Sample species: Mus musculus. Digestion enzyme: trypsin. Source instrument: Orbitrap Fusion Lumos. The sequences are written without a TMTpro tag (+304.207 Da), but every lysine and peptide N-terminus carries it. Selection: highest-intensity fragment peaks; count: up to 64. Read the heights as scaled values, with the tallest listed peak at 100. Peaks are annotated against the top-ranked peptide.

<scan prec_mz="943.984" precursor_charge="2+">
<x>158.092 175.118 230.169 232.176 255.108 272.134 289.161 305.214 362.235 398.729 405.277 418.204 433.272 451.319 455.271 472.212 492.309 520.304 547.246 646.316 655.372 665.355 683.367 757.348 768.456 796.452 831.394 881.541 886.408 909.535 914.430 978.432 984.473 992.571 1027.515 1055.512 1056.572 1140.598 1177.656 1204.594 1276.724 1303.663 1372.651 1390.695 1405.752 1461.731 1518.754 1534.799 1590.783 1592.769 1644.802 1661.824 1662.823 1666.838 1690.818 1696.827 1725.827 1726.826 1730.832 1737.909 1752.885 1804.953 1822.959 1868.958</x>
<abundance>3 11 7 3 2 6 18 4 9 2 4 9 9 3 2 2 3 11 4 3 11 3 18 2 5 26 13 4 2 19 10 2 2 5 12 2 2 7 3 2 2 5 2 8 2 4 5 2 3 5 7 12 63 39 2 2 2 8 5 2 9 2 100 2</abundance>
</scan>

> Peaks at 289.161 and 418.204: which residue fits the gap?
Gap of 129.043 observed, consistent with residue mass 129.043 for glutamate (E).

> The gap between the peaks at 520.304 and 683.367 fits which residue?
That is a gap of 163.063, so it matches tyrosine (Y) (residue mass 163.063).

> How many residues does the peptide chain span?
14 residues.

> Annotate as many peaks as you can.
175.118 = y1, 289.161 = y2, 418.204 = y3, 547.246 = y4, 646.316 = y5, 831.394 = y7, 978.432 = y8, 1204.594 = y10, 362.235 = b1, 433.272 = b2, 520.304 = b3, 683.367 = b4, 796.452 = b5, 909.535 = b6, 1056.572 = b7, 158.092 = y1-NH3, 272.134 = y2-NH3, 757.348 = y6-NH3, 914.430 = y8-CH4SO, 1027.515 = y9-CH4SO, 1140.598 = y10-CH4SO, 1303.663 = y11-CH4SO, 1390.695 = y12-CH4SO, 1461.731 = y13-CH4SO, 665.355 = b4-H2O, 992.571 = b7-CH4SO, 1177.656 = b9-CH4SO, 1276.724 = b10-CH4SO, 1534.799 = b12-CH4SO, 405.277 = a2, 492.309 = a3, 655.372 = a4, 768.456 = a5, 881.541 = a6, 305.214 = cleaved tag

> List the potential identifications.
1. GASYLLM[+15.9949]GQVEENR: almost certain

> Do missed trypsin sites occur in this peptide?
None.